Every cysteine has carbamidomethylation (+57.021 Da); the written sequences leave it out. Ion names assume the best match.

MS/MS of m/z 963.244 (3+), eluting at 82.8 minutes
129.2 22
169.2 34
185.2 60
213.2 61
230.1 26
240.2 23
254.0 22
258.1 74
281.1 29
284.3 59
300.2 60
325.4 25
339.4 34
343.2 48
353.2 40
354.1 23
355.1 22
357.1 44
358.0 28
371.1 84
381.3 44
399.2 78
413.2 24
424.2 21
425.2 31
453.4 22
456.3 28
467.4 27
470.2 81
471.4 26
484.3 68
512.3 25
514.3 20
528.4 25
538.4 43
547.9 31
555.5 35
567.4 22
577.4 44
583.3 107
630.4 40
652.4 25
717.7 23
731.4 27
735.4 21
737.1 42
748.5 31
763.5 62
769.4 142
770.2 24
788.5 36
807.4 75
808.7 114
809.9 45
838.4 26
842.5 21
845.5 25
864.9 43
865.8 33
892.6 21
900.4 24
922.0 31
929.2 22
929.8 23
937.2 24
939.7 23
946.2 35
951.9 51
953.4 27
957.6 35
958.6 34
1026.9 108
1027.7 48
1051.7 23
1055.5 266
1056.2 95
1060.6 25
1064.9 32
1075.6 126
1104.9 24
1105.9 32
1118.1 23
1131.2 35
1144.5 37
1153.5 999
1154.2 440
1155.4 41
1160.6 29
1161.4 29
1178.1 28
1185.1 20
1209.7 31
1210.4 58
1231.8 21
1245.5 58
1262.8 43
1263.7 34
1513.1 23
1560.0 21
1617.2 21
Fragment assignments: y(6)+ (630.4), y(12)+ (1262.8), y(16)++ (808.7), y(20)++ (1026.9), y(21)++ +G (1055.5), y(23)++ +PV (1153.5), y(23)+++ (769.4), y(24)++ +L (1209.7), b(2)+ +VL (213.2), b(3)+ +A (284.3), b(4)+ +D (399.2), b(5)+ +A (470.2), b(6)+ +L (583.3), a(2)+ (185.2), a(4)+ (371.1), b(5)+ iso1 (471.4), y(12)+ iso1 (1263.7)
Best candidate: VLADALPVGPLLIGPAKPAHILTPSVTAR (very strong, 99%)
PTMs: none
Backbone bonds with an ion: 10 of 28
Observed mass: 2886.710 Da
Residues the ladder does not order: V1-L2, P7-V8, P10-I13, G14-K17, P18-T23, P24-R29

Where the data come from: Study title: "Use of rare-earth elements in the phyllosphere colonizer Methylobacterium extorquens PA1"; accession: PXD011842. Species of origin: Methylorubrum extorquens PA1. Sample conditions: strain: PA1; material: bacterial cells; setting: in planta (Arabidopsis thaliana phyllosphere). Enzymatic digestion was performed using trypsin. MS2 spectra: HCD, acquired on Orbitrap Fusion. Fragment masses are of low resolution, good to about 0.5 m/z.